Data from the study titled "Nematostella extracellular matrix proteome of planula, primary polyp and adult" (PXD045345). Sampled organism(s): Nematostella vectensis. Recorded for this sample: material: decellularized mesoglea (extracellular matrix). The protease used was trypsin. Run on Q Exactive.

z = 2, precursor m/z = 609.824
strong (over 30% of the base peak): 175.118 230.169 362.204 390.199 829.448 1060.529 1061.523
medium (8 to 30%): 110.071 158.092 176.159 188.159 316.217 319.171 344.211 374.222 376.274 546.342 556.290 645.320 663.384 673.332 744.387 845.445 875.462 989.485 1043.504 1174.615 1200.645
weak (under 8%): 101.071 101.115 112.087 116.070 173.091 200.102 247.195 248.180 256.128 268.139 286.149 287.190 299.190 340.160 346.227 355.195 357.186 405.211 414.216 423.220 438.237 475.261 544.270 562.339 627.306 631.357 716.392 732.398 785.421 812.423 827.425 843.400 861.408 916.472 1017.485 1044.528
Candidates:
- [TMT6plex]-C[Carbamidomethyl]PGTVTAQR, probability 99%
Monoisotopic mass: 1217.6389 Da; Measured neutral mass: 1217.633 Da; Peptide ends: one end was not made by the enzyme; Order not fixed by the main ion series: none
Peak annotations: 175.118 y1, 475.261 y4, 732.398 y7, 829.448 y8, 390.199 b1, 544.270 b3, 645.320 b4, 744.387 b5, 845.445 b6, 916.472 b7, 1044.528 b8, 158.092 y1-NH3, 286.149 y2-NH3, 357.186 y3-NH3, 812.423 y8-NH3, 627.306 b4-H2O, 827.425 b6-H2O, 362.204 a1, 716.392 a5, 256.128 internal PGT, 355.195 internal PGTV, 101.071 immonium Q, 112.087 immonium R-NH3, 230.169 whole tag